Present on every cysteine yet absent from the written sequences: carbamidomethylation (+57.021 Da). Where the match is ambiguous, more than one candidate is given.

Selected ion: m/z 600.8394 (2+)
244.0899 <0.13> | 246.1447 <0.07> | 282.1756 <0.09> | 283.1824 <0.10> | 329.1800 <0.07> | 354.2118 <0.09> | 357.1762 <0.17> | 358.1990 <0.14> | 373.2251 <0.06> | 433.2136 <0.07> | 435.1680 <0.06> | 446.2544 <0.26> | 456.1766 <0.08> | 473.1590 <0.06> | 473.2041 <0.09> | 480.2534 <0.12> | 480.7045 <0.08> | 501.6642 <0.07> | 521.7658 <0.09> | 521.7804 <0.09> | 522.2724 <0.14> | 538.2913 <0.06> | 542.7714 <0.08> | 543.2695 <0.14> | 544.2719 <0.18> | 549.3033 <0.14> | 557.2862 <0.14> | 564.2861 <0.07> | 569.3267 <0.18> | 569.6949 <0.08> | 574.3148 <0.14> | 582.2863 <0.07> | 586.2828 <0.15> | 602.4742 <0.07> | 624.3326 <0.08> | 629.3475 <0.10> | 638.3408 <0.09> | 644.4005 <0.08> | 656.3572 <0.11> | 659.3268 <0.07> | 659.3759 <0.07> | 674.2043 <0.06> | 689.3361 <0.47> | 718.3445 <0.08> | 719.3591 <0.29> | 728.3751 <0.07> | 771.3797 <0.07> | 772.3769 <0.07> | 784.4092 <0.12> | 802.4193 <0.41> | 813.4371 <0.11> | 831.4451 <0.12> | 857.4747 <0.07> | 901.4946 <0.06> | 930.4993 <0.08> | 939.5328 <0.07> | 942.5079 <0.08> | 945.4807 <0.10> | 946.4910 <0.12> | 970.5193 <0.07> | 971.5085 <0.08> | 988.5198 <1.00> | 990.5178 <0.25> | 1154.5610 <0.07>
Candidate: LVSVIDQIDKA 0.99
Elemental formula: C53H93N13O18
Error: -9.9 ppm
Matched intensity: 34%
Cleavages seen: 6 of 10
Peptide ends: one end was not made by the enzyme
Residues the ladder does not order: L1-V2, I8-A11
Explained peaks: y4 at 446.2544, y5 at 574.3148, y6 at 689.3361, y7 at 802.4193, y8 at 901.4946, y9 at 988.5198, y5-NH3 at 557.2862, y7-H2O at 784.4092, y9-H2O at 970.5193, b3-H2O at 282.1756

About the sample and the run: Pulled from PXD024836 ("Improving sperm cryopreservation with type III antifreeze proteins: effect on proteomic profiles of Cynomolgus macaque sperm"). Experimental condition: organism: Macaca fascicularis; material: sperm. For digestion, trypsin was used. MS/MS acquired on timsTOF Pro.